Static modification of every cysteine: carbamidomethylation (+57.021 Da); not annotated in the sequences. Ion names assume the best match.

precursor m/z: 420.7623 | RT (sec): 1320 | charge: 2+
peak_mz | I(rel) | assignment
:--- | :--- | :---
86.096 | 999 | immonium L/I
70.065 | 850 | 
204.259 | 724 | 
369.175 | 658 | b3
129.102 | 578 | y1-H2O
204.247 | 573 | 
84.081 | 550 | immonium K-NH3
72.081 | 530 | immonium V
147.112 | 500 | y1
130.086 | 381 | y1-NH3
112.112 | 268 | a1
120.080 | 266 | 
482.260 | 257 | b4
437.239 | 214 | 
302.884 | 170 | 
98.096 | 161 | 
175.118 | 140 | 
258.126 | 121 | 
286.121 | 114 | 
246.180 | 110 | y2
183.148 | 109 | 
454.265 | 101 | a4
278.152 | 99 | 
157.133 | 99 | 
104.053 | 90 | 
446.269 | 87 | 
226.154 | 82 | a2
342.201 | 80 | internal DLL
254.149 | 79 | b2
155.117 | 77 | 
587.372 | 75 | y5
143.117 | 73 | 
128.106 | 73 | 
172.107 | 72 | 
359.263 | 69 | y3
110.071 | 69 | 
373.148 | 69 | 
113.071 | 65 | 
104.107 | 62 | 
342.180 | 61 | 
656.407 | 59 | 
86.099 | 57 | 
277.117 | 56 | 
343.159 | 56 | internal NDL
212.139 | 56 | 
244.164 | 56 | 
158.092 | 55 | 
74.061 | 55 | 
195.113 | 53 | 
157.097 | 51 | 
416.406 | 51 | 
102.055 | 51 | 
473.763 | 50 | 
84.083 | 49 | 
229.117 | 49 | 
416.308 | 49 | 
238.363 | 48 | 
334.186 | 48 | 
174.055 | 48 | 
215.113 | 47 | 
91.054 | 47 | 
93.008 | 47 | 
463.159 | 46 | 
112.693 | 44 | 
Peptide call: (+26.02)-LNDLLVK
Conf.: probable
Not ruled out: none
Mods: an acetaldehyde adduct on the N-terminus; Mass error: -1.9 ppm; Intensity explained: 49%; Bonds covered: 5 of 6; Observed mass: 839.510 Da

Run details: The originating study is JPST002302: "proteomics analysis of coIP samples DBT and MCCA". The biological material was derived from Mus musculus. Recorded for this sample: treatment: anti-DBT antibody pull-down. Proteins were cut into peptides with trypsin. The measurements used Q Exactive as the mass spectrometer and HCD for fragmentation.